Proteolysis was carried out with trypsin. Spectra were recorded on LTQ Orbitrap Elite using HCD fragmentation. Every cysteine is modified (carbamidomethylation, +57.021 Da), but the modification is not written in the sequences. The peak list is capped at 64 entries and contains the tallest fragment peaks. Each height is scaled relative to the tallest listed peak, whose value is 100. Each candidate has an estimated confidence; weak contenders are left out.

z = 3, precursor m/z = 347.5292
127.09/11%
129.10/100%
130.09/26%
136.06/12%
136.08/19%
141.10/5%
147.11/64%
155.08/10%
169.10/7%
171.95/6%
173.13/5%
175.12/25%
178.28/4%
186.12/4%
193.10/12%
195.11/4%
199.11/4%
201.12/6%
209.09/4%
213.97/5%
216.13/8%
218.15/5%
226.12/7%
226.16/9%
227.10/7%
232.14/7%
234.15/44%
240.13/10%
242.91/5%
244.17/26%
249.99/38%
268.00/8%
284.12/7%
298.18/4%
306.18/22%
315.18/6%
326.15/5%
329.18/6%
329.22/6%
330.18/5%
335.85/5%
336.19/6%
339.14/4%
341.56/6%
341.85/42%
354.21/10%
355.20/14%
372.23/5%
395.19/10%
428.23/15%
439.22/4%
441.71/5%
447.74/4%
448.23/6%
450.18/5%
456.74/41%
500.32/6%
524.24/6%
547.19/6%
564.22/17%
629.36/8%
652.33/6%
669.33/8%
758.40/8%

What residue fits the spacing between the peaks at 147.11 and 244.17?
They sit 97.06 apart, and that matches proline (P) (residue mass 97.05).

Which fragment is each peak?
147.11 [y(1)], 244.17 [y(2)], 372.23 [y(3)], 500.32 [y(4)], 629.36 [y(5)], 315.18 [y(5)++], 758.40 [y(6)], 428.23 [y(7)++], 456.74 [y(8)++], 186.12 [b(2)], 447.74 [b(8)++], 129.10 [y(1)-H2O], 130.09 [y(1)-NH3], 226.16 [y(2)-H2O], 354.21 [y(3)-H2O], 355.20 [y(3)-NH3], 306.18 [y(5)-H2O++], 448.23 [y(8)-NH3++], 169.10 [b(2)-NH3], 395.19 [b(4)-NH3], 652.33 [b(6)-NH3], 439.22 [b(8)-NH3++], 341.85 [p-NH3+++], 127.09 [GP-CO internal], 155.08 [GP internal], 199.11 [PE-CO internal], 209.09 [PE-H2O internal], 226.12 [QP internal], 227.10 [PE internal], 284.12 [GPE internal]

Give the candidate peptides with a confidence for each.
KGPEEKQPK (high)

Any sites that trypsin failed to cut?
The missed-cleavage count is 2, with no cut after K1 and K6.